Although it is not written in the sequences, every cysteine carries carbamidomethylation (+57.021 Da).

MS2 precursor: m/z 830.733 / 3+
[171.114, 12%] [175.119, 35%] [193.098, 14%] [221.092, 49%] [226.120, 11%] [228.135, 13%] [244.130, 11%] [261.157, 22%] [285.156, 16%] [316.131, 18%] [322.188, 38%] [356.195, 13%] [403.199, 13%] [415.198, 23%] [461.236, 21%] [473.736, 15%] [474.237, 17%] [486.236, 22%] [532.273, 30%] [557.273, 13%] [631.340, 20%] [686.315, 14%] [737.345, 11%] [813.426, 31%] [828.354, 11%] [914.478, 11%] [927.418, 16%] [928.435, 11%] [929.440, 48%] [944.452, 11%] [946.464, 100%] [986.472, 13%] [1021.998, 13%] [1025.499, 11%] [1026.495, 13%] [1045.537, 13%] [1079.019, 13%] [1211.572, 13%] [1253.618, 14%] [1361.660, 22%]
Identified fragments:
- y8, 946.46
- b2, 221.09
- y8-NH3, 929.44
- y5, 532.27
- internal-VPW[+31.9898], 415.20
- y2, 261.16
- y12, 1361.66
- internal-PW[+31.9898]VA, 486.24
- y4, 461.24
- y6, 631.34
- internal-PW[+31.9898], 316.13
- y8++ isotope, 474.24
- internal-GLN, 285.16
- y8++, 473.74
- a2, 193.10
- internal-PW[+31.9898]VAAE, 686.32
- internal-LN, 228.14
- y17++, 986.47
- internal-PW[+31.9898]VAA, 557.27
- y9, 1045.54
- y19++, 1079.02
- internal-GLNA, 356.20
- y18++, 1022.00
- internal-GL, 171.11
- y2-NH3, 244.13
Rank 1: YGLNAVCTHLGCVVPW[+31.9898]VAAENK [90%]
Chemical formula: C109H168N30O33S2
Monoisotopic mass: 2489.1832 Da
Explained intensity: 69%
Cleavages seen: 11 of 21
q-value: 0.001
Protein match: Cytochrome b6-f complex iron-sulfur subunit, chloroplastic (petC, P49728)
Position in protein: 128-149
Species: Chlamydomonas reinhardtii
Order not fixed by the main ion series: Y1-G2, V6-L10, G11-V13, P15-W16, A19-E20, N21-K22

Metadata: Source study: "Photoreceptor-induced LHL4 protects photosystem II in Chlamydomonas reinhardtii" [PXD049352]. Species sampled: Chlamydomonas reinhardtii. Digest: trypsin. Acquired on Orbitrap Exploris 480.